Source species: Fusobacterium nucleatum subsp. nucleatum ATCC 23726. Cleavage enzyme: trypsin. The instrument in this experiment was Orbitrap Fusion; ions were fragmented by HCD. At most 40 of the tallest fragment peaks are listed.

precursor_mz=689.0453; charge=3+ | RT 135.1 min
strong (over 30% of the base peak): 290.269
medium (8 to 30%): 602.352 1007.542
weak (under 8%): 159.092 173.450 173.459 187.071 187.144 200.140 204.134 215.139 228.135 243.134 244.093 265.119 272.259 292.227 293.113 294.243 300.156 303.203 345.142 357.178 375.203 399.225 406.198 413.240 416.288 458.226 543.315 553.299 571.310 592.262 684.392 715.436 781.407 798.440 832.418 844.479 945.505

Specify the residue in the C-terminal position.
The residue is lysine (K).

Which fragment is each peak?
204.134: y2 | 303.203: y3 | 416.288: y4 | 602.352: y6 | 715.436: y7 | 844.479: y8 | 1007.542: y9 | 215.139: b2 | 458.226: b4 | 571.310: b5 | 684.392: b6 | 798.440: b7 | 945.505: b8 | 553.299: b5-H2O | 781.407: b7-NH3 | 187.144: a2 | 543.315: a5 | 300.156: int. EIG | 345.142: int. TNE | 357.178: int. NEI | 375.203: int. LNF | 399.225: int. GELV | 406.198: int. IYE | 413.240: int. IGEL

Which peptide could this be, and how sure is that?
1) ITNEILNFIYEIGELVGK, 99%

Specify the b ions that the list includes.
b2, b4, b5, b6, b7 and b8.

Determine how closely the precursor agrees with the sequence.
By calculation the m/z is 689.0454, which means an error of -0.1 ppm.